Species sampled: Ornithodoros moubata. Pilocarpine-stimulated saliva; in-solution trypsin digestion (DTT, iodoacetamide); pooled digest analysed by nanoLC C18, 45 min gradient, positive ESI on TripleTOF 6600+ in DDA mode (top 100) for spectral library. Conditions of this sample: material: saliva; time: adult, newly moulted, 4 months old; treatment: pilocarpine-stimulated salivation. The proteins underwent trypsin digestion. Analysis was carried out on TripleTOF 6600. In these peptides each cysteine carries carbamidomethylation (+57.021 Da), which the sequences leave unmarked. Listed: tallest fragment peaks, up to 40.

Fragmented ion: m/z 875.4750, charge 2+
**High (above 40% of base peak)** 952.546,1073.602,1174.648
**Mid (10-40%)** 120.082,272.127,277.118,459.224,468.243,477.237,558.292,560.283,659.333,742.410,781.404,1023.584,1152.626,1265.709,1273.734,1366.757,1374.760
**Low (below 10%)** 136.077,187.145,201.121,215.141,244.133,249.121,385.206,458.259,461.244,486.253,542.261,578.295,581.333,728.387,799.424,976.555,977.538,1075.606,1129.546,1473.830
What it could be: {"FEVTVTPPSYLLANAK": "high"}
Modified residues: none
Chemical formula: C82H128N18O24
Theoretical neutral mass: 1748.9349 Da
Cleavages seen: 6 of 15
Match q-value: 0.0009
Protein: TEP1-F (Q8IT76)
Location: 224-239
What each peak is: y9 = 976.555 | y10 +P = 1073.602 | y11 +T = 1174.648 | y12 +V = 1273.734 | y13 +T = 1374.760 | y14 +V = 1473.830 | b2 +FE = 277.118 | b4 +VT = 477.237 | y2-NH3 = 201.121 | b4-H2O = 459.224 | b5-H2O = 558.292 | b6-H2O = 659.333 | a2 = 249.121 | PSYL internal = 461.244 | immonium F = 120.082 | immonium Y = 136.077